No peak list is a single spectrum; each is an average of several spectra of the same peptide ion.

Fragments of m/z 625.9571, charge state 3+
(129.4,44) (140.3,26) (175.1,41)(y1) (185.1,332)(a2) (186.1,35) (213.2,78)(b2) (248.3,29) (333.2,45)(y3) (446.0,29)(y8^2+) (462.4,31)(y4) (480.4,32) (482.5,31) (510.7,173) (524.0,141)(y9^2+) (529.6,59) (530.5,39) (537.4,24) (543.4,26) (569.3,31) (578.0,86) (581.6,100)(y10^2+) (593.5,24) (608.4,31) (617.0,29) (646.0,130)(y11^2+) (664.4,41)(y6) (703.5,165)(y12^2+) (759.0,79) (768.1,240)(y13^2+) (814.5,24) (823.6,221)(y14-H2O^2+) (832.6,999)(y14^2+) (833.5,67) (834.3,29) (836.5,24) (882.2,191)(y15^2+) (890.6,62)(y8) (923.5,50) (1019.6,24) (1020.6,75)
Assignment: LVEEDEDRPETTEASR (0.99)
Modified residues: none
Elemental formula: C75H122N22O34
Share of listed intensity explained: 72%
Protein: Trimethyltridecatetraene synthase (CYP92C6, A0A1D6F9Y9)
Organism: Zea mays
Stretches of unproven order: P9-E10, A14-S15

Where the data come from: The sample originates from Zea mays. Ion dissociation was performed by HCD. Fragment masses are of low resolution, good to about 0.5 m/z.